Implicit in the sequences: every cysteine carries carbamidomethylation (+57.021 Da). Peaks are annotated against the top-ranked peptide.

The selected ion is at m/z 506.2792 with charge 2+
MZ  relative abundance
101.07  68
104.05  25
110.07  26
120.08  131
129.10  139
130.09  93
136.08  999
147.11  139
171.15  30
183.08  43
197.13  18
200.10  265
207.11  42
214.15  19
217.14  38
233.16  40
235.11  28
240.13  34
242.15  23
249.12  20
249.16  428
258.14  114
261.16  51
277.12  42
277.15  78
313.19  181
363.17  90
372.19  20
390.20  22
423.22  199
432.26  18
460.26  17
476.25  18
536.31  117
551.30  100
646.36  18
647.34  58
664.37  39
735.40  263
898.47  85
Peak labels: 147.11 y1, 423.22 y3, 536.31 y4, 664.37 y5, 735.40 y6, 898.47 y7, 277.15 b2, 476.25 b4, 129.10 y1-H2O, 130.09 y1-NH3, 258.14 y2-H2O, 646.36 y5-H2O, 647.34 y5-NH3, 249.16 a2, 200.10 int AQ, 207.11 int YA-CO, 214.15 int QL-CO, 233.16 int LF-CO, 235.11 int YA, 242.15 int QL, 249.12 int FE-CO, 261.16 int LF, 277.12 int FE, 313.19 int AQL, 363.17 int YAQ, 372.19 int LFE-H2O, 390.20 int LFE, 460.26 int AQLF, 101.07 Q immonium, 120.08 F immonium, 136.08 Y immonium
Ranking: {"LYAQLFEK": "very high"}
Mods: none; Elemental formula: C49H74N10O13; Monoisotopic mass: 1010.5437 Da; Mass error: +0.2 ppm; Bonds covered: 6 of 7; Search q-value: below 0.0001; From protein: Trigger factor (tig, A0AA87TGH7); Precursor neutral mass: 1010.544 Da; Residues whose order the peaks leave open: F6-E7

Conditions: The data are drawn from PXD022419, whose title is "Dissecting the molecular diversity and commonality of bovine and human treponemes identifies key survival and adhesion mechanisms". Experimental condition: material: cell pellet. Enzymatic digestion was performed using trypsin. What were the spectra measured on? Q Exactive.